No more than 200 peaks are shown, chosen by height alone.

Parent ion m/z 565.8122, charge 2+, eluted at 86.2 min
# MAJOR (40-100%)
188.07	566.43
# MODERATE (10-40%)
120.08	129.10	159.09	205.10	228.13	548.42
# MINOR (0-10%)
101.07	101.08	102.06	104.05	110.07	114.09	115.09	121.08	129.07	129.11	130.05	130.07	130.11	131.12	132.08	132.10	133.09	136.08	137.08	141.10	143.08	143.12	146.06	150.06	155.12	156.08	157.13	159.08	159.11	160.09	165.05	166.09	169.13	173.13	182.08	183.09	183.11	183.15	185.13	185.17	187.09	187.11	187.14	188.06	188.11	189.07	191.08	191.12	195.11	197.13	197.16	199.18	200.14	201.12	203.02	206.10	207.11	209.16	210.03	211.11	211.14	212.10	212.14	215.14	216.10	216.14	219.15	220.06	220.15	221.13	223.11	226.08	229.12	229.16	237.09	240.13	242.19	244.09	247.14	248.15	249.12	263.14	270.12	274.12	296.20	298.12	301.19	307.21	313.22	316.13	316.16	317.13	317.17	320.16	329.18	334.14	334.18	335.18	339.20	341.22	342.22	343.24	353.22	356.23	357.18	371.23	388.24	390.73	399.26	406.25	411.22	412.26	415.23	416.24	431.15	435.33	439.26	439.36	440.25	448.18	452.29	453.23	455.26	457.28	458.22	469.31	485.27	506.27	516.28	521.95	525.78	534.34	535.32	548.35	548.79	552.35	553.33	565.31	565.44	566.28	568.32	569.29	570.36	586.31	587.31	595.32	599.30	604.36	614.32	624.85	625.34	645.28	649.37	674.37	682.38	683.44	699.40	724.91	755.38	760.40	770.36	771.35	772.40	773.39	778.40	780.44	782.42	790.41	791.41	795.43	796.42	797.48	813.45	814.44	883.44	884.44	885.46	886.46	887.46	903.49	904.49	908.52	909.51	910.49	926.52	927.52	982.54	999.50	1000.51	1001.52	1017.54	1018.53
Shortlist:
#1 INIKTLNEW	confident, 99%
Molecular formula: C52H83N13O15 | Share of listed intensity explained: 27% | Backbone bonds with an ion: 8 of 8 | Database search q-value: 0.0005 | Order taken from the database: none
Peak annotations: 102.06 = immonium E, 159.09 = immonium W, 160.09 = immonium W+i, 187.09 = y1-H2O, 200.14 = a2, 205.10 = y1, 206.10 = y1+i, 211.11 = b2-NH3, 228.13 = b2, 313.22 = a3, 316.13 = y2-H2O, 317.13 = y2-H2O+i, 329.18 = internal TLN, 334.14 = y2, 341.22 = b3, 342.22 = b3+i, 343.24 = internal IKT, 356.23 = internal NIK, 357.18 = internal LNE, 390.73 = b7-NH3(2+), 431.15 = y3-NH3, 448.18 = y3, 452.29 = b4-NH3, 455.26 = b8-NH3(2+), 457.28 = internal NIKT, 458.22 = internal TLNE, 469.31 = b4, 552.35 = b5-H2O, 553.33 = b5-NH3, 570.36 = b5, 645.28 = y5-NH3, 683.44 = b6, 772.40 = y6-H2O, 790.41 = y6, 791.41 = y6+i, 797.48 = b7, 886.46 = y7-NH3, 887.46 = y7-NH3+i, 903.49 = y7, 904.49 = y7+i, 908.52 = b8-H2O, 909.51 = b8-NH3, 926.52 = b8, 927.52 = b8+i, 1000.51 = y8-NH3, 1017.54 = y8, 1018.53 = y8+i

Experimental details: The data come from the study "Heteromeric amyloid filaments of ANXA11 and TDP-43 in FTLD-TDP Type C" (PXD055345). The sample was prepared from Homo sapiens. Recorded for this sample: material: prefrontal cortex, sarkosyl-insoluble filament extract; clinical group: FTLD-TDP type C; extract: sarkosyl-insoluble, chymotrypsin digest; fraction: 4. The protein sample was treated with chymotrypsin for digestion. The measurements used Q Exactive Plus as the mass spectrometer and HCD for fragmentation.